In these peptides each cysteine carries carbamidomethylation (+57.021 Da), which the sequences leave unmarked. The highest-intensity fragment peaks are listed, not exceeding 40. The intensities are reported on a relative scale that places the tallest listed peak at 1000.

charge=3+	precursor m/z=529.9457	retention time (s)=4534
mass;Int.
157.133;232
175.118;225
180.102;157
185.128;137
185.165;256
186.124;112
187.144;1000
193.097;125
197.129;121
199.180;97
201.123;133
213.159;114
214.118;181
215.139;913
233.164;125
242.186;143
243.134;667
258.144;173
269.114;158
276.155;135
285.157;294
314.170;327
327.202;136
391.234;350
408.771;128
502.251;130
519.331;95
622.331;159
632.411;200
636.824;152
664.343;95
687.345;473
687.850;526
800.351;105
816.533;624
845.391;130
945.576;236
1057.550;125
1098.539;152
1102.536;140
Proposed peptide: TLTGIDTDRLPEEK
Estimated probability: 0.90
Close rivals: none
Modifications: none | Molecular formula: C67H114N18O26 | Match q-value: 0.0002 | Species: Aquifex aeolicus | Measured neutral mass: 1586.815 Da | Order taken from the database: T1-L2, G4-I5, D6-L10, P11-E12, E13-K14
Fragment assignments:
ion	m/z
a2	187.144
b2-18	197.129
b2	215.139
y2-18	258.144
y2	276.155
y4	502.251
y11^2	636.824
y12^2	687.345
y12^2 M+1	687.850
y9	1102.536

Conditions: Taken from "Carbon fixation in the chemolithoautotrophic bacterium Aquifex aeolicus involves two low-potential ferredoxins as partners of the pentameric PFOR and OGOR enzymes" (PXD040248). The biological material was derived from Aquifex aeolicus. Proteins were proteolysed with trypsin. Mass spectrometer: Q Exactive. Fragmentation method: HCD.